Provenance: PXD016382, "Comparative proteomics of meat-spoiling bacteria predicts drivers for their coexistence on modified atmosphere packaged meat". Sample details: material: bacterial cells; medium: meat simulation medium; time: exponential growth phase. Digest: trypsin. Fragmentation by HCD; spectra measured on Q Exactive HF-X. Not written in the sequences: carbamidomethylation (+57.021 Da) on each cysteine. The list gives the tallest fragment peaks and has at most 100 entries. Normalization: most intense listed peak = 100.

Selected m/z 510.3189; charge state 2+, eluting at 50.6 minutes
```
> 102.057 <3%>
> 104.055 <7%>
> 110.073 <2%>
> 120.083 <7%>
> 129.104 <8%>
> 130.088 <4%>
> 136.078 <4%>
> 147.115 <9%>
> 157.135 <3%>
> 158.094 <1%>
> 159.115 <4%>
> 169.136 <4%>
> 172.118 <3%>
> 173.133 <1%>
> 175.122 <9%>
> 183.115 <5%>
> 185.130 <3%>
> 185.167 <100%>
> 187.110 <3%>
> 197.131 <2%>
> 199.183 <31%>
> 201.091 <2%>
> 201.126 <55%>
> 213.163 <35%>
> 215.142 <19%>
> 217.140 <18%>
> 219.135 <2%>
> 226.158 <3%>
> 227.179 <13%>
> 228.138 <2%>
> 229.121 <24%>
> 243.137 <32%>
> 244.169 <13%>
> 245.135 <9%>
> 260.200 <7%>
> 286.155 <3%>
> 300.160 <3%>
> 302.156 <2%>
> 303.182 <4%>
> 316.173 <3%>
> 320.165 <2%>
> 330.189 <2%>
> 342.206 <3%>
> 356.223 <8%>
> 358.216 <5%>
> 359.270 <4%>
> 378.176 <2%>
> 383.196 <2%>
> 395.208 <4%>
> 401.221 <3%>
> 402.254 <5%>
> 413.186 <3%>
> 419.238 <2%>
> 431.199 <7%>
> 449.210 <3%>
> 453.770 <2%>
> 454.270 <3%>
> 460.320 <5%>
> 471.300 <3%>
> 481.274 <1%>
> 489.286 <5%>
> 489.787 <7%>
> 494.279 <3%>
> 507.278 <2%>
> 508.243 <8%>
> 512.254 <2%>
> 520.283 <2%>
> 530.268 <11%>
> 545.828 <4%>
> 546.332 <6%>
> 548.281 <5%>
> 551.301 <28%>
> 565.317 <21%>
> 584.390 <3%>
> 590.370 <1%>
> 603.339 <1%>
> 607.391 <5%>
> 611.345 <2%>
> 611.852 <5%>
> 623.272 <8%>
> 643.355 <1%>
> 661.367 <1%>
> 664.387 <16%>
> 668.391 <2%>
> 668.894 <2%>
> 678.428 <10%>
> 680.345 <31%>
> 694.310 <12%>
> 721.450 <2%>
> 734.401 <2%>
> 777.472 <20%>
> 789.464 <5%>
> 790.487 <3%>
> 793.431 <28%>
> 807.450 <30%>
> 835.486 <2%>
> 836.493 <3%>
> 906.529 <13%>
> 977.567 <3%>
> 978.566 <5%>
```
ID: LVEAFTVIK
Assignment confidence: 99%
Competing matches: none close
PTMs: none; Formula: C49H82N10O13; Calculated mass: 1018.6063 Da; Precursor mass error: +16.6 ppm; Matched intensity: 26%; Backbone bonds with an ion: 8 of 8; Neutral mass: 1018.623 Da
Fragment annotation: imm(E) = 102.06, imm(F) = 120.08, y1-H2O = 129.10, y1-NH3 = 130.09, y1 = 147.12, a2 = 185.17, b2 = 213.16, y2 = 260.20, internal-VEA = 300.16, internal-AFT-H2O = 302.16, internal-AFT = 320.17, b3 = 342.21, y3 = 359.27, internal-EAFT = 449.21, y8++ = 453.77, y4 = 460.32, y5-NH3 = 590.37, y5 = 607.39, b6-H2O = 643.36, b6 = 661.37, y6 = 678.43, y7-H2O = 789.46